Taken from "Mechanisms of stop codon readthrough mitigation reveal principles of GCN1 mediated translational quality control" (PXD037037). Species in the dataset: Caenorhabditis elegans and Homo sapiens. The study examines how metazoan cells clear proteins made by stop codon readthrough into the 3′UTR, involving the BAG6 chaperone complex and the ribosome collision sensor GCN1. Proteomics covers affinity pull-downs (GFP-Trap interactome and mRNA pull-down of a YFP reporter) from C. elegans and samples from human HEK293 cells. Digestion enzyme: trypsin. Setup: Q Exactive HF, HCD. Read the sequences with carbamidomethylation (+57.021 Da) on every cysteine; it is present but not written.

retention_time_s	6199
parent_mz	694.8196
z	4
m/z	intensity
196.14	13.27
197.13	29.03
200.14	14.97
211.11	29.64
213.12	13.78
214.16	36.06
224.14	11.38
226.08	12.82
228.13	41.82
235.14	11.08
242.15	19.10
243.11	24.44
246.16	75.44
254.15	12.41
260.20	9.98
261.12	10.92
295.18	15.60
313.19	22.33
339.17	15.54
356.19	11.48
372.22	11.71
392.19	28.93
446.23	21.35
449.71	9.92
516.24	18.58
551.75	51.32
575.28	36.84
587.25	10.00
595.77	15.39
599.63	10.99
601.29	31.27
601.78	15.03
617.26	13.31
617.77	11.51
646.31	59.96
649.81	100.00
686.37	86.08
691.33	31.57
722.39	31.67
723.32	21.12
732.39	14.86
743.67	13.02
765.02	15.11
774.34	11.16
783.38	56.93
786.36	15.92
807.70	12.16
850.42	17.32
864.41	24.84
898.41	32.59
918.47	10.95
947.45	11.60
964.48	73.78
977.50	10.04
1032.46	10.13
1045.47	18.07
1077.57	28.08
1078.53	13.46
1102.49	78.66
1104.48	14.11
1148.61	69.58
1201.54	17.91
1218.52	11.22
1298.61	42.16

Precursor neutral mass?
First m/z − 1.00728, then × 4: 2775.249 Da.

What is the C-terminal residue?
R = arginine.

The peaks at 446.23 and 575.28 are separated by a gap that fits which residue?
A gap of 129.05 fits glutamate (E), residue mass 129.04.

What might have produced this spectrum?
- LNQEEM[+15.9949]RDWIM[+15.9949]PVGFDHAEAEAR - 0.99

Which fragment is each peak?
y2 246.16, y4 446.23, y5 575.28, y6 646.31, y7 783.38, y7²⁺ 392.19, y8 898.41, y8²⁺ 449.71, y9 1045.47, y10 1102.49, y10²⁺ 551.75, y11 1201.54, y11²⁺ 601.29, y12 1298.61, y12²⁺ 649.81, y13²⁺ 723.32, y20³⁺ 807.70, b2 228.13, b3 356.19, b9 1218.52, y13-CH4SO²⁺ 691.33, y15-NH3²⁺ 864.41, b2-NH3 211.11, b3-NH3 339.17, a2 200.14, internal-PV 197.13, internal-NQ 243.11, internal-PVG 254.15, internal-IM[+15.9949] 261.12, internal-PVGFD 516.24

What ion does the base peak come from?
The ion y12²⁺ accounts for m/z 649.81: the last 12 residues (PVGFDHAEAEAR), charge 2+.

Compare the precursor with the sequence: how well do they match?
Calculated m/z 694.8168 implies an error of +4.0 ppm.

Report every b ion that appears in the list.
b2, b3 and b9.